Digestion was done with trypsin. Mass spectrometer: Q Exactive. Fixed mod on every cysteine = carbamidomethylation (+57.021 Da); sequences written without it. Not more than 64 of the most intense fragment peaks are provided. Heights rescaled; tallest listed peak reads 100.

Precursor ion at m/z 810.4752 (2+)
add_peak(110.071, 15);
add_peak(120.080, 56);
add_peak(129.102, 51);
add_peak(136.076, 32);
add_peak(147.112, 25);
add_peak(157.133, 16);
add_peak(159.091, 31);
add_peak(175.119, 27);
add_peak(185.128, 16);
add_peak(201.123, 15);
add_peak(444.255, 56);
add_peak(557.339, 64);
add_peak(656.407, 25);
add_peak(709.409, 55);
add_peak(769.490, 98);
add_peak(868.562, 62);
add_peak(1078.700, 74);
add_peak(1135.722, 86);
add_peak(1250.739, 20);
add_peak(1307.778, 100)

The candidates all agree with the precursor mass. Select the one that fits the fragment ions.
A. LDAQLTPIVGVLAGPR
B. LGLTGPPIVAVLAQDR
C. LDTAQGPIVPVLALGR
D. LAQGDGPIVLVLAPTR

Answer: D, LAQGDGPIVLVLAPTR.

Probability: 0.99
Peak identities:
y1: 175.12
y4: 444.26
y5: 557.34
y6: 656.41
y7: 769.49
y8: 868.56
y10: 1078.70
y11: 1135.72
y12: 1250.74
y13: 1307.78
b2: 185.13
y14-H2O++: 709.41
a2: 157.13